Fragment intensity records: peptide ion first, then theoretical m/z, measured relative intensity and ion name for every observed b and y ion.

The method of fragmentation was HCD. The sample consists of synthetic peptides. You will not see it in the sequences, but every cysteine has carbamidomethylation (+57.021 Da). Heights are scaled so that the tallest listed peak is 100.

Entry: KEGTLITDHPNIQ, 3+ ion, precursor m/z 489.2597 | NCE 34
147.076 100 y1+
258.145 10 b2+
260.160 9 y2+
315.166 4 b3+
374.203 1 y3+
416.214 9 b4+
471.256 12 y4+
498.261 18 b9++
529.298 38 b5+
546.788 4 b10++
603.809 66 b11++
604.817 8 y11++
608.315 2 y5+
642.382 8 b6+
660.351 5 b12++
723.342 2 y6+
743.430 1 b7+
824.390 9 y7+
858.457 11 b8+
937.474 1 y8+
995.516 21 b9+
1206.611 1 b11+
1208.627 1 y11+

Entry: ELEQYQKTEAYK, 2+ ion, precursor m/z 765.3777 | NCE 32
147.113 60 y1+
243.134 51 b2+
310.176 61 y2+
372.177 21 b3+
381.213 47 y3+
500.235 15 b4+
510.256 24 y4+
515.764 4 y8++
575.275 3 b9++
579.793 29 y9++
611.304 58 y5+
644.314 67 y10++
663.298 14 b5+
700.856 30 y11++
739.398 63 y6+
791.357 9 b6+
867.457 64 y7+
1020.500 5 b8+
1030.520 100 y8+
1149.542 7 b9+
1158.579 40 y9+
1220.579 21 b10+
1287.622 37 y10+
1383.643 3 b11+

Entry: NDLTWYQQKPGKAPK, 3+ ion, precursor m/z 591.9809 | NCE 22
147.113 1 y1+
230.077 37 b2+
244.166 3 y2+
299.190 1 y6++
315.203 1 y3+
343.161 26 b3+
363.237 1 y7++
427.266 1 y8++
444.209 11 b4+
491.296 4 y9++
572.827 27 y10++
597.372 9 y6+
630.288 1 b5+
637.812 1 b10++
665.867 54 y11++
716.391 100 y12++
725.467 1 y7+
730.370 1 b12++
765.889 1 b13++
772.933 57 y13++
793.352 1 b6+
814.415 1 b14++
830.446 11 y14++
853.525 1 y8+
981.584 1 y9+
1049.469 1 b8+
1144.647 1 y10+

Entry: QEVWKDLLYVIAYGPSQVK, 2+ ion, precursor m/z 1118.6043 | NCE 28
357.177 39 b3+
558.325 22 y5+
615.346 73 y6+
778.409 51 y7+
849.446 85 y8+
940.519 30 y16++
962.531 84 y9+
1012.546 21 b8+
1061.599 66 y10+
1224.662 100 y11+
1274.678 29 b10+
1337.746 73 y12+
1450.830 31 y13+
1565.857 82 y14+
1693.952 43 y15+

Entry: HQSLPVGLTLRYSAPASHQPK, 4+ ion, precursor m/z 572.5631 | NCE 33
147.113 28 y1+
233.624 3 b4++
244.166 40 y2+
255.145 5 y4++
266.125 38 b2+
282.150 31 b5++
298.661 6 y5++
353.157 22 b3+
360.195 10 b7++
372.224 9 y3+
382.706 54 y7++
466.241 100 b4+
509.283 12 y4+
542.630 4 y15+++
563.294 6 b5+
596.315 24 y5+
608.004 21 y17+++
621.323 4 y11++
662.362 8 b6+
667.352 25 y6+
677.865 11 y12++
682.029 4 b19+++
683.385 4 b12++
719.383 41 b7+
726.902 15 b13++
728.389 38 y13++
762.420 41 b14++
764.405 25 y7+
784.931 11 y14++
813.442 75 y15++
832.468 4 b8+
846.465 7 b16++
862.976 14 y16++
911.502 23 y17++

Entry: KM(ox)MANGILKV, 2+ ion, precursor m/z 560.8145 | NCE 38
118.086 17 y1+
246.181 100 y2+
276.138 7 b2+
359.265 20 y3+
407.178 5 b3+
478.215 10 b4+
592.258 7 b5+
649.280 43 b6+
714.451 11 y7+
762.364 40 b7+
845.491 14 y8+
875.448 8 b8+
992.527 5 y9+

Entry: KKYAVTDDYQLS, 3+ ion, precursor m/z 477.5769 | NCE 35
106.050 100 y1+
129.102 89 b2++
219.134 33 y2+
257.197 9 b2+
295.687 1 b5++
403.724 7 b7++
420.261 7 b3+
461.237 75 b8++
491.298 12 b4+
542.769 23 b9++
590.366 25 b5+
606.798 9 b10++
663.340 2 b11++
691.414 7 b6+
806.441 6 b7+
921.468 36 b8+
1084.531 10 b9+
1212.589 5 b10+

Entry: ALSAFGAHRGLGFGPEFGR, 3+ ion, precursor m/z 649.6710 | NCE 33
175.119 5 y1+
185.128 18 b2+
232.140 4 y2+
272.160 9 b3+
303.156 1 y5++
343.198 1 b4+
379.209 8 y3+
405.201 1 y7++
456.246 1 b9++
508.251 1 y4+
596.815 4 y11++
605.304 4 y5+
643.344 1 b13++
662.326 9 y6+
665.344 12 y12++
700.863 8 y13++
729.373 64 y14++
802.908 56 y15++
809.394 4 y7+
838.426 26 y16++
866.416 7 y8+
881.942 100 y17++
886.947 1 b18++
938.484 3 y18++
1036.521 6 y10+

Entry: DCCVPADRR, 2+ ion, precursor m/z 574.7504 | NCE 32
175.119 21 y1+
276.065 10 b2+
307.672 11 y5++
331.220 32 y2+
357.206 4 y6++
436.096 20 b3+
437.222 6 y7++
517.237 100 y8++
535.164 6 b4+
614.337 14 y5+
974.382 4 b8+

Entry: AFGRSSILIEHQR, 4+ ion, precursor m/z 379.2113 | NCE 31
175.119 22 y1+
219.113 5 b2+
220.622 21 y3++
276.134 9 b3+
285.143 6 y4++
303.178 22 y2+
341.685 11 y5++
360.195 2 b7++
398.227 6 y6++
432.577 19 y11+++
440.236 65 y3+
473.279 18 b9++
481.600 7 y12+++
541.801 2 y9++
569.279 100 y4+
606.299 1 b6+
682.363 67 y5+
795.447 16 y6+
832.468 2 b8+

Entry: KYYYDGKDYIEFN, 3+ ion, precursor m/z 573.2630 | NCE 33
133.061 100 y1+
280.129 19 y2+
292.166 6 b2+
455.229 8 b3+
517.235 5 b8++
522.256 1 y4+
598.767 9 b9++
618.292 4 b4+
655.309 3 b10++
719.830 3 b11++
733.319 5 b5+
790.341 3 b6+
918.436 4 b7+
1033.463 3 b8+
1196.526 1 b9+
1309.610 1 b10+

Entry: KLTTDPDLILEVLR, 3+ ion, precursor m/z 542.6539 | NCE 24
175.119 5 y1+
194.139 1 y3++
242.186 1 b2+
258.661 1 y4++
288.203 6 y2+
315.203 25 y5++
328.684 1 b6++
343.234 1 b3+
371.745 7 y6++
386.198 3 b7++
387.271 23 y3+
428.287 1 y7++
442.740 10 b8++
444.282 1 b4+
499.282 7 b9++
516.314 63 y4+
534.327 3 y9++
555.824 4 b10++
559.309 9 b5+
591.840 1 y10++
620.345 3 b11++
629.398 100 y5+
642.364 1 y11++
656.361 1 b6+
669.879 1 b12++
692.888 1 y12++
742.482 17 y6+
749.430 1 y13++
771.388 28 b7+
855.566 2 y7+
884.472 54 b8+
970.593 1 y8+
997.556 22 b9+
1067.646 1 y9+
1110.641 1 b10+
1239.683 1 b11+
1283.721 1 y11+
1338.751 1 b12+